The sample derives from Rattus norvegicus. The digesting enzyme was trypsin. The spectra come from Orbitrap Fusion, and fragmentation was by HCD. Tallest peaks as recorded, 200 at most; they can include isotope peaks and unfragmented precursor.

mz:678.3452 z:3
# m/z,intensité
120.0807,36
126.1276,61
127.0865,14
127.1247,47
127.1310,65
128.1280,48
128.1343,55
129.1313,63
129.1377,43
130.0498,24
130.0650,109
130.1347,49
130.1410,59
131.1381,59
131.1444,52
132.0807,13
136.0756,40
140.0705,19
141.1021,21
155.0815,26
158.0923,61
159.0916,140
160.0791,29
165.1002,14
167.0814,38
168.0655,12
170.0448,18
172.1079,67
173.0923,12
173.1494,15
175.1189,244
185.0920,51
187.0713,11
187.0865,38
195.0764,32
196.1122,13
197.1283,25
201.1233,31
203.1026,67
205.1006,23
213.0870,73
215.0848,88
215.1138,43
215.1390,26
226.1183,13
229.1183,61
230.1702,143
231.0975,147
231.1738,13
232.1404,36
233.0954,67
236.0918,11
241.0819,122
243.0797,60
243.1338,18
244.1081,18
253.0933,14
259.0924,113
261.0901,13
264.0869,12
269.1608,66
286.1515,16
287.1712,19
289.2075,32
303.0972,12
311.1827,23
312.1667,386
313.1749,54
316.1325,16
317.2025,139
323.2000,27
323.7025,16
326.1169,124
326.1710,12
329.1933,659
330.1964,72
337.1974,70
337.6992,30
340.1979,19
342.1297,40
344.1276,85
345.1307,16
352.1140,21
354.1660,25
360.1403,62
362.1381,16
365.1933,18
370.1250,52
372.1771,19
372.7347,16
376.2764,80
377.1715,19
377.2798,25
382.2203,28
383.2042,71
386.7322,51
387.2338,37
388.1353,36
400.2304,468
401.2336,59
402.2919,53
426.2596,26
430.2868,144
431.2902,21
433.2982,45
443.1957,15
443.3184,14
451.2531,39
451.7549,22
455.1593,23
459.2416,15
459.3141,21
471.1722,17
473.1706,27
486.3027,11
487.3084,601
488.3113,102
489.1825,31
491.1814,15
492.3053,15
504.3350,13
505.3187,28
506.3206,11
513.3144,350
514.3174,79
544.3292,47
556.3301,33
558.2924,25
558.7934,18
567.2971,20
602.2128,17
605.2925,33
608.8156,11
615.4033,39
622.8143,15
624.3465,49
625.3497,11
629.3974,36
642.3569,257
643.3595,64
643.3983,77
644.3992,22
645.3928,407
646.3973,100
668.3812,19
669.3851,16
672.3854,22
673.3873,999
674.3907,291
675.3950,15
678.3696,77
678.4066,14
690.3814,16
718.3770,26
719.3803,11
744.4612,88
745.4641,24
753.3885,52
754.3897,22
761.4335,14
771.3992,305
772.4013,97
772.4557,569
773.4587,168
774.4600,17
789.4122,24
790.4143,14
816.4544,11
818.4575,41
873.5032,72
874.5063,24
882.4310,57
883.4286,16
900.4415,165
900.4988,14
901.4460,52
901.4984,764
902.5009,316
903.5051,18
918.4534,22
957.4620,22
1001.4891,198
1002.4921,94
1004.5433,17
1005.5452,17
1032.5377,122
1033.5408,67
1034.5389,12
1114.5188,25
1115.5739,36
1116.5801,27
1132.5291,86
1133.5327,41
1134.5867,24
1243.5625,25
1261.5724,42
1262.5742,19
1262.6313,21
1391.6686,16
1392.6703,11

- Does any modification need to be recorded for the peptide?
  Yes. Present: a TMT 6/10/11-plex tag on the N-terminus.

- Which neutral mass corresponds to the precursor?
  First m/z − 1.00728, then × 3: 2032.014 Da.

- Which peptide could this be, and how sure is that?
  [+229.1629]-SLGWVEMTEEELAPGR (99%)

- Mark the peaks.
  b4 (673.3873); b6 (901.4984); y3 (329.1933); b3 (487.3084); b5 (772.4557); y4 (400.2304); a4 (645.3928); y3-NH3 (312.1667); y5 (513.3144); b6 13C (902.5009); y7 (771.3992); b4 13C (674.3907); y6 (642.3569); y1 (175.1189); y9 (1001.4891); b5 13C (773.4587); y8 (900.4415); TE internal (231.0975); b2 (430.2868); whole tag (230.1702); immonium W (159.0916); b1 (317.2025); EE-H2O internal (241.0819); b7 (1032.5377); EE internal (259.0924); b3 13C (488.3113); a4 13C (646.3973); y7 13C (772.4013); y9 13C (1002.4921); MT-H2O internal (215.0848); a5 (744.4612); y10 (1132.5291); EMT-H2O internal (344.1276); y5 13C (514.3174); TE-H2O internal (213.0870); a6 (873.5032); y3 13C (330.1964); y4-NH3 (383.2042); b7 13C (1033.5408); MT internal (233.0954); TE-CO internal (203.1026); tag reporter (127.1310); y6 13C (643.3595); tag reporter (129.1313); TEE internal (360.1403); tag reporter (126.1276); y1-NH3 (158.0923); VE internal (229.1183); EM-H2O internal (243.0797); y4 13C (401.2336); tag reporter (130.1410); tag reporter (131.1381); y8-H2O (882.4310); tag reporter (128.1343); a2 (402.2919); tag reporter (131.1444); y7-H2O (753.3885); y8 13C (901.4460); EEE-H2O internal (370.1250); tag reporter (130.1347); y6-H2O (624.3465); tag reporter (128.1280); tag reporter (127.1247); y2-NH3 (215.1138); tag reporter (129.1377); y11 (1261.5724); y10 13C (1133.5327); TEE-H2O internal (342.1297); EEE internal (388.1353); b8-H2O (1115.5739); y2 (232.1404); a1 (289.2075); TEEE internal (489.1825); VE-CO internal (201.1233); y4-H2O (382.2203); b8-H2O 13C (1116.5801); PG internal (155.0815); EL-CO internal (215.1390); y11-H2O (1243.5625); EEL-H2O internal (354.1660); y10-H2O (1114.5188); a5 13C (745.4641); a6 13C (874.5063); y3-H2O (311.1827); MT-CO internal (205.1006); y7-H2O 13C (754.3897); a3 (459.3141); b2 13C (431.2902); b9 (1262.6313); EEL internal (372.1771); y11 13C (1262.5742); GW internal (244.1081); b6 13C2 (903.5051); EL internal (243.1338); b5 13C2 (774.4600); a7 (1004.5433); a7 13C (1005.5452); b10 (1391.6686); EMT-H2O internal 13C (345.1307); EMT internal (362.1381); y8-H2O 13C (883.4286); EMTE internal (491.1814); b4 13C2 (675.3950); y3^2+ (165.1002); PG-CO internal (127.0865); whole tag 13C (231.1738); EM internal (261.0901); APG internal (226.1183); b7 13C2 (1034.5389); y6-H2O 13C (625.3497); b10 13C (1392.6703)

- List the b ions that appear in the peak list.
  b1, b2, b3, b4, b5, b6, b7, b9 and b10.

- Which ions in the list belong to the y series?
  y1, y2, y3, y4, y5, y6, y7, y8, y9, y10 and y11.